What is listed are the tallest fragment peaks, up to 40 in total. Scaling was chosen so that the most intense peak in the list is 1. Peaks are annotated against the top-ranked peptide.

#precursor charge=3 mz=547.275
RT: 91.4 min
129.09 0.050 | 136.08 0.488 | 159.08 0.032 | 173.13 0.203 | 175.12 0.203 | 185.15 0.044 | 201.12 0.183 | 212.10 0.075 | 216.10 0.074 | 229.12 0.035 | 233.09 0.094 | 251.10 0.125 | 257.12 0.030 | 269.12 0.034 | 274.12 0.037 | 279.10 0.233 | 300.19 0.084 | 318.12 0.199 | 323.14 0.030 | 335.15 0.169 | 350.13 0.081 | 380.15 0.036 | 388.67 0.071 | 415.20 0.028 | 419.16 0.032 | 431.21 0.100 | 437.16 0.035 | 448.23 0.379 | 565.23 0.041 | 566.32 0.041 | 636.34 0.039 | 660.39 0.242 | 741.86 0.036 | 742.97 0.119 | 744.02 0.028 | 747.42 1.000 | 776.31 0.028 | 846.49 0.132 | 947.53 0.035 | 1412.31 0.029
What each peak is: 175.12 y1, 335.15 y2, 448.23 y3, 660.39 y5, 747.42 y6, 846.49 y7, 947.53 y8, 279.10 b2, 350.13 b3, 437.16 b4, 565.23 b5, 318.12 y2-NH3, 431.21 y3-NH3, 419.16 b4-H2O, 251.10 a2, 159.08 internal AS, 173.13 internal TV-CO, 201.12 internal TV, 216.10 internal SQ, 257.12 internal QQ, 274.12 internal LC(cam), 300.19 internal VSL, 415.20 internal ASQQ, 136.08 immonium Y
Putative IDs: {"YDASQQTVSLVLC(cam)R": "secure, 99%"}
Mods: carbamidomethylation on C13 | Protein: Yeast cell wall synthesis Kre9/Knh1-like N-terminal domain-containing protein (CKM354_001092600, A0A9P3CS79) | Order not fixed by the main ion series: Y1-D2, L10-V11

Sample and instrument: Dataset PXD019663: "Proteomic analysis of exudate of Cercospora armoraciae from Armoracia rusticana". The biological source of the sample is Cercospora armoraciae. Protein digestion was performed with trypsin. For these measurements the instrument was Orbitrap Fusion Lumos.